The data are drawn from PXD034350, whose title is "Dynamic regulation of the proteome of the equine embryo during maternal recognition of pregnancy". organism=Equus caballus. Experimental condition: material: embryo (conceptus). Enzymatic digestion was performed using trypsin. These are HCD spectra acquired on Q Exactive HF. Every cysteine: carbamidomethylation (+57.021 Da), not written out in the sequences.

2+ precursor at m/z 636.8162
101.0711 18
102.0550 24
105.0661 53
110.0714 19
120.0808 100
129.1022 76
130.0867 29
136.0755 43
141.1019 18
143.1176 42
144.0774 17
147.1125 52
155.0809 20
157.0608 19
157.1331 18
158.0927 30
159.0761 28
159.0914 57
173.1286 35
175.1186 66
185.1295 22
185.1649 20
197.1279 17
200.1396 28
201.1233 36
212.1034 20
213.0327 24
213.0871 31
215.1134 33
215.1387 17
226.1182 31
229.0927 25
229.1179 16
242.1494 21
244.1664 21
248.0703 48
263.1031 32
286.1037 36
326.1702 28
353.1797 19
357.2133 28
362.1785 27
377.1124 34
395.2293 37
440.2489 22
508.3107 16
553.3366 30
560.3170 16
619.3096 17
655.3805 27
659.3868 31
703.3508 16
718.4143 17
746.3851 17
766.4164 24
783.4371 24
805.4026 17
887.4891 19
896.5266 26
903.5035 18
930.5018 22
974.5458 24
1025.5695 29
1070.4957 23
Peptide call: SCEIQFLTFK
Probability correct: 99%
Next best: -
PTMs: only the fixed ones
Monoisotopic mass: 1271.6220 Da
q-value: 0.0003
Labelled peaks: 101.0711: imm. Q, 102.0550: imm. E, 120.0808: imm. F, 129.1022: y1-H2O, 130.0867: y1-NH3, 147.1125: y1, 248.0703: b2, 377.1124: b3, 395.2293: y3, 440.2489: y7-NH3++, 508.3107: y4, 655.3805: y5, 766.4164: y6-NH3, 783.4371: y6, 896.5266: y7, 1025.5695: y8